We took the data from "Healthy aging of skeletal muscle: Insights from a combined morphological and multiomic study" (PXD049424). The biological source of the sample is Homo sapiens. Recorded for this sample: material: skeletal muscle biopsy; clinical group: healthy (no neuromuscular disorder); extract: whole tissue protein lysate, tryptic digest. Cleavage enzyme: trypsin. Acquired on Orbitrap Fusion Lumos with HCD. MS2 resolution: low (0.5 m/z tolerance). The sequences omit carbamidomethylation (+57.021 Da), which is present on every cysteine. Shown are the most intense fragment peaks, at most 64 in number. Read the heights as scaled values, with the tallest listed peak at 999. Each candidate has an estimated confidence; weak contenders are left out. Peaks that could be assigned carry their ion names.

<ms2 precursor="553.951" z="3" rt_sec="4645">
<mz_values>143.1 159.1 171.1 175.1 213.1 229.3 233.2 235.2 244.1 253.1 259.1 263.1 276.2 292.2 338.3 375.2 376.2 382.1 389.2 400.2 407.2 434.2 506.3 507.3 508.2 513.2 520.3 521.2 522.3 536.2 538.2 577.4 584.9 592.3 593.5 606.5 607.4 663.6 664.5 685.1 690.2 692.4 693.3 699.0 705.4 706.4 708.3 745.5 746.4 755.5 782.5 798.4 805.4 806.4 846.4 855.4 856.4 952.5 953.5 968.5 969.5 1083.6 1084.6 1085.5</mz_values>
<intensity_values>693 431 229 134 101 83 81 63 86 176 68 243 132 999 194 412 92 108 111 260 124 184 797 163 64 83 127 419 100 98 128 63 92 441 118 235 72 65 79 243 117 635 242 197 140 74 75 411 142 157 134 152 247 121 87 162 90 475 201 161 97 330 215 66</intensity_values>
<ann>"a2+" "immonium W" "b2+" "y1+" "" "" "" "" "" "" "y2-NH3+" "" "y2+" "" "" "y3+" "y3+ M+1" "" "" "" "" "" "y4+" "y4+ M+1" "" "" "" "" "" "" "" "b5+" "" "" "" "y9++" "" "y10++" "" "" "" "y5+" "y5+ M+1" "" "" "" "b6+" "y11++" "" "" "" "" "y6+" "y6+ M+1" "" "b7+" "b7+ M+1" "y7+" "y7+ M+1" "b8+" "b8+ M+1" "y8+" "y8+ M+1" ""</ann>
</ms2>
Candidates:
- AVYDKMFLWMVTR, probability 0.99
PTMs: none
Formula: C78H118N18O18S2
Share of listed intensity explained: 53%
Backbone bonds with an ion: 11 of 12
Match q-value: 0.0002
Source protein: Myosin-1 (MYH1, P12882)
Protein's organism: Homo sapiens